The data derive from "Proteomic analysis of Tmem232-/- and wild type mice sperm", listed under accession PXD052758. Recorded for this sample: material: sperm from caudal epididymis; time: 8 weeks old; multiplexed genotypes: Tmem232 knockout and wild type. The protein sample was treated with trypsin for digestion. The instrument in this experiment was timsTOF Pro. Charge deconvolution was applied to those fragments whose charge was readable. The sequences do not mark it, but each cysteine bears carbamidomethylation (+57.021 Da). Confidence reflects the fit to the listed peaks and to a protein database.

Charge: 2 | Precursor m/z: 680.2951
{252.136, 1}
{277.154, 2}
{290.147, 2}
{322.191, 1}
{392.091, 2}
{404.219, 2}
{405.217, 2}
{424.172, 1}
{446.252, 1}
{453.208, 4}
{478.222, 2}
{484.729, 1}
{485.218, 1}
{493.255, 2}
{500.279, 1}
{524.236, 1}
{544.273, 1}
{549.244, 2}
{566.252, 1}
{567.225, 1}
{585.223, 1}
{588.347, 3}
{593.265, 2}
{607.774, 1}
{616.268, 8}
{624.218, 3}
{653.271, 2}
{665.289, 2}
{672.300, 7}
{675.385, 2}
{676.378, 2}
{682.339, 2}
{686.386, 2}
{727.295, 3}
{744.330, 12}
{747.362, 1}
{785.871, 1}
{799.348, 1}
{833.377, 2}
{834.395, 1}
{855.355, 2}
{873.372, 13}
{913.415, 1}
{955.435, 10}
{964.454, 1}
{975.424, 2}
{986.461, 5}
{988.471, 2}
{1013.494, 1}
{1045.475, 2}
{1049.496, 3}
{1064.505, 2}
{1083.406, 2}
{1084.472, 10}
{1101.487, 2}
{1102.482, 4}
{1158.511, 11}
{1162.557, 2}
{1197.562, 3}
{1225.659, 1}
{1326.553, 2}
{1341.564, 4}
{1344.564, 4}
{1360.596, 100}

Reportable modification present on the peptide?
No, none to report.

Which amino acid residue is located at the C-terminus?
R (arginine).

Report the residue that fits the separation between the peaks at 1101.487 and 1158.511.
The interval measures 57.024 and matches glycine (G), residue mass 57.021.

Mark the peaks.
y(2) 290.15
y(3) 453.21
y(6) 873.37
y(7) 986.46
y(8) 1101.49
y(9) 1158.51
b(6) 616.27
b(7) 744.33
y(6)-H2O 855.36
y(7)-H2O++ 484.73
y(7)-NH3++ 485.22
y(8)-NH3 1084.47
b(7)-NH3 727.30

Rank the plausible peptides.
NSGDLEQYYDR
Reliability: 99%

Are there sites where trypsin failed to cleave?
No site was missed.

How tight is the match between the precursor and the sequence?
Referenced to the computed m/z of 680.2942, the error is +1.3 ppm.

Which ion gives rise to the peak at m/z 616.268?
The peak at m/z 616.268 is assigned to b(6), which represents the first 6 residues (NSGDLE), charge 1+.

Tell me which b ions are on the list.
b6 and b7.